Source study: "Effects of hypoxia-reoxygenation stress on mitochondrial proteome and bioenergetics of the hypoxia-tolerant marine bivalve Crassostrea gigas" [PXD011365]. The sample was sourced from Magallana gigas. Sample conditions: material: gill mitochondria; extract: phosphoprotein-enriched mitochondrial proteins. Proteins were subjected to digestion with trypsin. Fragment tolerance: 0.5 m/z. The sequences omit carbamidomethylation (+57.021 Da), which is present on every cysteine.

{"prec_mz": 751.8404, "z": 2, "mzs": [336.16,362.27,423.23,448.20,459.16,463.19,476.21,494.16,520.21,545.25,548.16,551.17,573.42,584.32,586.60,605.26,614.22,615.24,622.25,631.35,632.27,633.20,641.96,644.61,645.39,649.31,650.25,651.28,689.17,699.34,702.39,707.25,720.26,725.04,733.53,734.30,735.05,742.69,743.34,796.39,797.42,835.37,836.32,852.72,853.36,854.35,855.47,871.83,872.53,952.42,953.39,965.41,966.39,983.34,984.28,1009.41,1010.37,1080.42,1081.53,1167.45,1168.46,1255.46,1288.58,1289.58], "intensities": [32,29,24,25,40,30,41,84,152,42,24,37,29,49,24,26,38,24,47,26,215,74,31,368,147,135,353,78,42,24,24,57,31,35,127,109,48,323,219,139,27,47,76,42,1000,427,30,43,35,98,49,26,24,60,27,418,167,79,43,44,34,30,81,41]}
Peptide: GYDSAGVGFEGTNTK (very strong, 99%)
Modified residues: none
Elemental formula: C64H95N17O25
Precursor error: -1.5 ppm
Bond coverage: 11 of 14
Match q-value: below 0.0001
Precursor neutral mass: 1501.666 Da
Annotation:
  853.36 y8
  1009.41 y10
  650.25 b7
  742.69 prec-H2O++
  632.27 b7-H2O or y6-NH3
  1010.37 y10 isotope
  520.21 y5
  796.39 y7
  649.31 y6
  952.42 y9
  494.16 b5
  1080.42 y11
  651.28 b7 isotope
  983.34 b10
  707.25 b8
  953.39 y9 isotope
  584.32 y12++
  835.37 y8-H2O
  622.25 a7
  1167.45 y12
  1081.53 y11 isotope
  689.17 b8-H2O
  476.21 b5-H2O
  551.17 b6
  1168.46 y12 isotope
  336.16 b3
  463.19 y4
  1255.46 b13
  362.27 y3
  984.28 b10 isotope
  797.42 y7 isotope
  631.35 y6-H2O
  965.41 b10-H2O
  423.23 b4